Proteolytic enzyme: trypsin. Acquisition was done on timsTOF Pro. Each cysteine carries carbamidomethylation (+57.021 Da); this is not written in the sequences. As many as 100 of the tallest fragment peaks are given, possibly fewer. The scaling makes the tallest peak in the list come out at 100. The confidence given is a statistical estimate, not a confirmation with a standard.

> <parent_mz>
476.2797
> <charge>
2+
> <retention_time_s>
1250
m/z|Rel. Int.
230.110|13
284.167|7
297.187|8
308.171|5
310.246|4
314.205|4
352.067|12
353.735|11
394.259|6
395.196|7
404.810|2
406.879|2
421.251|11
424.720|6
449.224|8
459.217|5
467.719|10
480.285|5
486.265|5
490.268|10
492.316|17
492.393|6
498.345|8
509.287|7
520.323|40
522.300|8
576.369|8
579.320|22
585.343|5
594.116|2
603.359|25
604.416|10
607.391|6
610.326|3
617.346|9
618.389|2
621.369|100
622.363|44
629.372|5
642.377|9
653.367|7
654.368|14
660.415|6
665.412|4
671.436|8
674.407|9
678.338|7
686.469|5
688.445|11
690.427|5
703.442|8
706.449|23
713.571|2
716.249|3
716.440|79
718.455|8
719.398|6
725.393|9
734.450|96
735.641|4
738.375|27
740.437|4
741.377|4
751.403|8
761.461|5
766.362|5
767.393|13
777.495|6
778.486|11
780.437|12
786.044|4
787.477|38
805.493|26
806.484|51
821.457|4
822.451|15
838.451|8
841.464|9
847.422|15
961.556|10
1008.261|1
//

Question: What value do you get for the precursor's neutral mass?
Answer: Neutral mass: 950.545 Da; formula: (m/z − 1.00728) × 2.

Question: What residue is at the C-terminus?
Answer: That is glutamine (Q).

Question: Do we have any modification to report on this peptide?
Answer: No, none.

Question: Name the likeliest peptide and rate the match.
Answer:
1. LLGHVTIAQ (secure, 99%)

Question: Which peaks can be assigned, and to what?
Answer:
ion	m/z
LGH internal	308.171
VTI internal	314.205
b4	421.251
b5	520.323
b6-H2O	603.359
b6	621.369
b7-H2O	716.440
y7	725.393
b7	734.450
a8	777.495
b8-H2O	787.477
b8	805.493
y8-NH3	821.457